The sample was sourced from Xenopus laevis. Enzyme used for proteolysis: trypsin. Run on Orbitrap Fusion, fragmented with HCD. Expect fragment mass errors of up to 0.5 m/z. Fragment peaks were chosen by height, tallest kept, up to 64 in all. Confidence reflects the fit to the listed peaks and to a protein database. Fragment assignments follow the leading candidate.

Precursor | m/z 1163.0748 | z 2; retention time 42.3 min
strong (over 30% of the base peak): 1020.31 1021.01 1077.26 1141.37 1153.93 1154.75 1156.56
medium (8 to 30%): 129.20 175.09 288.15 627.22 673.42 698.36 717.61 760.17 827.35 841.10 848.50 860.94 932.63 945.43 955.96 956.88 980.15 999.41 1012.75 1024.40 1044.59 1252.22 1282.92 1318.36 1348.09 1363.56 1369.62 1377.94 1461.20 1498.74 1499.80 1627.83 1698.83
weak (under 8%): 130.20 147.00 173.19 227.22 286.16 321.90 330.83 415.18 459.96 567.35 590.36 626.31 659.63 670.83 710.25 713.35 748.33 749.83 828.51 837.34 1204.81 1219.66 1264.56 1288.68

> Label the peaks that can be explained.
173.19 y2, 627.22 y6, 698.36 y7, 1156.56 y11, 955.96 y18^2+, 415.18 b4, 713.35 b7, 1369.62 b13, 1627.83 b15, 1698.83 b16, 1077.26 b20^2+, 827.35 y8 or b8, 1020.31 y19^2+ or b19^2+, 1498.74 y14 or b14, 1153.93 precursor-H2O^2+

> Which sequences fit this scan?
- TLAEINANRADAEEEAANRIPG	confident